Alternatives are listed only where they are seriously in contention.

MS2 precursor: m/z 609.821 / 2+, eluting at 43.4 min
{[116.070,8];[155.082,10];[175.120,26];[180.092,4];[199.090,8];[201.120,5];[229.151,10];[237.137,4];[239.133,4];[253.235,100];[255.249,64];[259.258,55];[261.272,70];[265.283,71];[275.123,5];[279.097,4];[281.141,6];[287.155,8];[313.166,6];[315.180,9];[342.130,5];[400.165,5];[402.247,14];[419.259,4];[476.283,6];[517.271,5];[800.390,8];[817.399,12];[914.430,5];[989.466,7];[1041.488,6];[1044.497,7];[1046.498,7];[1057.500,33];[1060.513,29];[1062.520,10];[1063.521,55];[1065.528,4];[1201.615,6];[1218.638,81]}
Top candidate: [TMTpro]-NGPEDLNR
Probability: 80%
Lower-ranked matches: something unlisted, 20%
Ions assigned:
{[116.070,8] [unassigned];[155.082,10] [unassigned];[175.120,26] [y1];[180.092,4] [unassigned];[199.090,8] [unassigned];[201.120,5] [unassigned];[229.151,10] [unassigned];[237.137,4] [unassigned];[239.133,4] [unassigned];[253.235,100] [unassigned];[255.249,64] [unassigned];[259.258,55] [unassigned];[261.272,70] [unassigned];[265.283,71] [unassigned];[275.123,5] [unassigned];[279.097,4] [unassigned];[281.141,6] [unassigned];[287.155,8] [unassigned];[313.166,6] [unassigned];[315.180,9] [unassigned];[342.130,5] [unassigned];[400.165,5] [unassigned];[402.247,14] [y3];[419.259,4] [b1];[476.283,6] [b2];[517.271,5] [y4];[800.390,8] [y7];[817.399,12] [b5];[914.430,5] [unassigned];[989.466,7] [unassigned];[1041.488,6] [unassigned];[1044.497,7] [unassigned];[1046.498,7] [unassigned];[1057.500,33] [unassigned];[1060.513,29] [unassigned];[1062.520,10] [unassigned];[1063.521,55] [unassigned];[1065.528,4] [unassigned];[1201.615,6] [unassigned];[1218.638,81] [precursor]}

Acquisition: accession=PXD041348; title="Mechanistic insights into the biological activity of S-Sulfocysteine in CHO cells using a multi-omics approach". Sample from Cricetulus griseus. Peptides were generated by digestion with trypsin. The instrument in this experiment was timsTOF Pro.